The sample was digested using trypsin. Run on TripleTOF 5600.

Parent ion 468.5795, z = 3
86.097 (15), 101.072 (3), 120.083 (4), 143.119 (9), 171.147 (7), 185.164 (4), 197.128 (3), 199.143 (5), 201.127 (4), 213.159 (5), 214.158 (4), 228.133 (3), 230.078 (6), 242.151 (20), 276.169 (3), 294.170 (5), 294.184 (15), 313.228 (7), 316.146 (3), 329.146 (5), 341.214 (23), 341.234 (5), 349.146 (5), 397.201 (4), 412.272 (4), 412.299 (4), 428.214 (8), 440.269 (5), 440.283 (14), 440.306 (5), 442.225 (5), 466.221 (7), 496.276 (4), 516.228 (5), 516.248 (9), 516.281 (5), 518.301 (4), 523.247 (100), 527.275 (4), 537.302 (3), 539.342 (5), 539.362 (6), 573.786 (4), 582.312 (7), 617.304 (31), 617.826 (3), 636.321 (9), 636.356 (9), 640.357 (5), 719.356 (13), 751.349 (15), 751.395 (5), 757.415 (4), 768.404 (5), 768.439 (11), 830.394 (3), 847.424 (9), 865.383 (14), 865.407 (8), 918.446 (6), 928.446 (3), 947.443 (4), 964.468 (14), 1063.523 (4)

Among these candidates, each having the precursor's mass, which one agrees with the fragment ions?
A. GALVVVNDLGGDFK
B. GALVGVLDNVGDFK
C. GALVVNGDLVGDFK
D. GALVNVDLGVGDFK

A
Matched b and y ion counts: 12 for A, 5 for B, 8 for C and 5 for D.

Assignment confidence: very likely
Fragment matches:
ion	m/z
y5+	523.25
b4+	341.21
b3+	242.15
y2+	294.18
imm(L/I)	86.10
y7+	751.35
y9+	964.47
b5+	440.28
b8+	768.44
b7-NH3+	636.36
y6+	636.32
y8+	865.41
int. VVND	428.21
y4+	466.22
int. VV-CO	171.15
b6+	539.36
b8-NH3+	751.40
int. VV	199.14
int. VND	329.15
int. LV	213.16
int. VNDL	442.23
y9-NH3+	947.44
imm(F)	120.08
y10+	1063.52
a3+	214.16
int. LV-CO	185.16
int. LGG	228.13
y2-H2O+	276.17
a2+	101.07